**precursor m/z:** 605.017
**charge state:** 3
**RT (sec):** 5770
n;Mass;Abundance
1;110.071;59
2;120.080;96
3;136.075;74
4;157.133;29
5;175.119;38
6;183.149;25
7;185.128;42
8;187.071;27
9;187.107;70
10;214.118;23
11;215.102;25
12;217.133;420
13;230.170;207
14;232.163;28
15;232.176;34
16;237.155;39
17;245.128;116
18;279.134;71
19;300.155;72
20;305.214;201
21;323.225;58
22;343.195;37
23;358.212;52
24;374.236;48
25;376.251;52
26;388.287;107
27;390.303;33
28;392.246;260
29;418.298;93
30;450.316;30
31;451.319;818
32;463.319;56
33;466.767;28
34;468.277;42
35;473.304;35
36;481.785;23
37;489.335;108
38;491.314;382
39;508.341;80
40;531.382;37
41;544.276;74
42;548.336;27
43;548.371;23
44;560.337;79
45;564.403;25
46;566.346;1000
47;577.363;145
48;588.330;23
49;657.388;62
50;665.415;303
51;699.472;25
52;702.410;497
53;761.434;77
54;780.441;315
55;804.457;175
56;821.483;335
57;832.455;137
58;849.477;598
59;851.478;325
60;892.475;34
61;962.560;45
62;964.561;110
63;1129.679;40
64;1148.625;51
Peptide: [TMTpro]-SVNPFLADVDK[TMTpro], firm, 99%
Modifications: a TMTpro tag on the N-terminus and a TMTpro tag on K11
Calculated mass: 1812.0278 Da
Bond coverage: 9 of 10
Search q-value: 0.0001
Organism: Mus musculus
Precursor neutral mass: 1812.029 Da
Order not shown by the fragments: N3-P4
Peak annotations: y1 451.32; y2 566.35; y3 665.42; y4 780.44; y5 851.48; y6 964.56; b1 392.25; b2 491.31; b4 702.41; b5 849.48; b6 962.56; b8 1148.63; y2-H2O 548.34; b2-H2O 473.30; b3-NH3 588.33; b5-NH3 832.46; a2 463.32; a3 577.36; a5 821.48; int. LA-CO 157.13; int. LA 185.13; int. AD 187.07; int. DV-CO 187.11; int. VN 214.12; int. DV 215.10; int. PF-CO 217.13; int. PF 245.13; int. LAD 300.16; int. PFL 358.21; int. PFLAD 544.28; immonium F 120.08; whole tag 305.21

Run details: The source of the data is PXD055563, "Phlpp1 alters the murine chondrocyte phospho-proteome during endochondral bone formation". Organism of origin: Mus musculus. Conditions of this sample: material: chondrocytes; extract: total protein (unenriched); fraction: 10. The peptides result from digestion with trypsin. Source instrument: Orbitrap Fusion Lumos.